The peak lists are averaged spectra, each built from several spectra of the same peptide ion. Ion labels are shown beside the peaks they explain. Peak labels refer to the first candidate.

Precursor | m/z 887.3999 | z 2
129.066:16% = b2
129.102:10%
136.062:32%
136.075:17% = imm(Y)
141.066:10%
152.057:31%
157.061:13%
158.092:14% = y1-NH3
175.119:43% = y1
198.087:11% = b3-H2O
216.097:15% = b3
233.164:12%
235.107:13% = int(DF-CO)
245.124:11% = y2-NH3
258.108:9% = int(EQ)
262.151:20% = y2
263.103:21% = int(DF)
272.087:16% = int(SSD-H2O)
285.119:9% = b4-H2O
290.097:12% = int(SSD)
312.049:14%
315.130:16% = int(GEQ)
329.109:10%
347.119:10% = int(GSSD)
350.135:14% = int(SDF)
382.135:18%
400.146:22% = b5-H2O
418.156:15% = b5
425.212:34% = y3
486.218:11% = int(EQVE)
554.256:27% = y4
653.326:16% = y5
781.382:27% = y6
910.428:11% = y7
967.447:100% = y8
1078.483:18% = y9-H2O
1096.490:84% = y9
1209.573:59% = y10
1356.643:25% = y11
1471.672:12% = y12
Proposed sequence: AGSSDFLEGEQVEYSR
Estimated confidence: 0.99
Monoisotopic mass: 1772.7853 Da | Explained intensity: 83% | Source protein: DNA-directed RNA polymerase subunit beta' (rpoC, P0A8T7) | Species: Escherichia coli

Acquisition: The sample under study is from Escherichia coli. These are HCD spectra.